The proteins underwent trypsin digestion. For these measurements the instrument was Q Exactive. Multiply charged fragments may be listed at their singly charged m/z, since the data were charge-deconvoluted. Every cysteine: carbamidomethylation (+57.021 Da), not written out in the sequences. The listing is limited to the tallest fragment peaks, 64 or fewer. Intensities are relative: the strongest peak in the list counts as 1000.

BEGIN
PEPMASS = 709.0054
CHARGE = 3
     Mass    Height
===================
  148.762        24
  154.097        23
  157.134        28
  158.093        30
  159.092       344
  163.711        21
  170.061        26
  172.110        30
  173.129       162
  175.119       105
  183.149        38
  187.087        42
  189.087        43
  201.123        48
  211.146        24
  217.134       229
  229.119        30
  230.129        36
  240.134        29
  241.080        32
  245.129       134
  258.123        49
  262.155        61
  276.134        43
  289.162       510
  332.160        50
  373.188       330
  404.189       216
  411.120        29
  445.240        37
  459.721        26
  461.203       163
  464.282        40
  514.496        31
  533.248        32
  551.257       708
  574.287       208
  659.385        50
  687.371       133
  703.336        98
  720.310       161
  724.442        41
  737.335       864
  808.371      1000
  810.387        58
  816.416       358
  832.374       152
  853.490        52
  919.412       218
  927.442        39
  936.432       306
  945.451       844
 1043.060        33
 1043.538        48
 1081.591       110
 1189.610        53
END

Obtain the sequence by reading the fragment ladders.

The precursor at m/z 709.0054, charge 3+, has a neutral mass of 2123.994 Da.

The y ladder begins at 19.018 (water plus a proton) and is read from the C-terminus:
y1 175.119: +156.101 = R
y 289.162: +114.043 = a gap consistent with N, or G + G
y 404.189: +115.027 = D
y 551.257: +147.068 = F
y 737.335: +186.078 = W
y 808.371: +71.036 = A
y 936.432: +128.061 = Q
What is left from the last y ion to MH+: 1188.57 = a gap that this step does not resolve

b series, read from the N-terminus, starting from a proton (1.007):
b2 211.146: +210.139 = a gap that may be L/I + P (this step gives no order)
b4 445.240: +234.094 = a gap that may be A + Y, or F + S, or H + P (this step gives no order)
b5 574.287: +129.047 = E
b6 687.371: +113.084 = L/I
b7 816.416: +129.045 = E
b8 945.451: +129.035 = E

b 945.451 plus y 936.432 differs from the neutral mass plus two protons by 244.13 = a gap that may be F + P, or L/I + M (this step gives no order)

Reading, N- to C-terminus: <210.139><234.094>ELEE<244.13>QAWFD<114.043>R (unresolved stretches are given as masses). L stands for leucine or isoleucine, which have the same mass.

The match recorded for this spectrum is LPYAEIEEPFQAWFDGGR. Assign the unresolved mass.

210.139 Da is LP, whose residues add up to 210.137.
234.094 Da is YA, whose residues add up to 234.100.
244.13 Da is PF, whose residues add up to 244.121.
114.043 Da is GG, whose residues add up to 114.043.
Whole peptide: calculated 2123.995 Da, measured 2123.994.

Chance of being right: 99%
Peak labels: [(808.37, "y7"), (737.34, "y6"), (945.45, "b8"), (551.26, "y5"), (289.16, "y3"), (816.42, "b7"), (159.09, "imm(W)"), (373.19, "int(PFQ)"), (936.43, "y8"), (217.13, "int(PF-28)"), (919.41, "y8-17"), (404.19, "y4"), (574.29, "b5"), (461.20, "int(PYAE)"), (720.31, "y6-17"), (832.37, "y14-17^2"), (245.13, "int(PF)"), (687.37, "b6"), (175.12, "y1"), (703.34, "p-17^3"), (332.16, "int(PYA)"), (258.12, "int(AW)"), (276.13, "y5^2"), (927.44, "b8-18"), (183.15, "a2"), (445.24, "b4"), (230.13, "int(AW-28)"), (533.25, "y5-18"), (158.09, "y1-17"), (211.15, "b2")]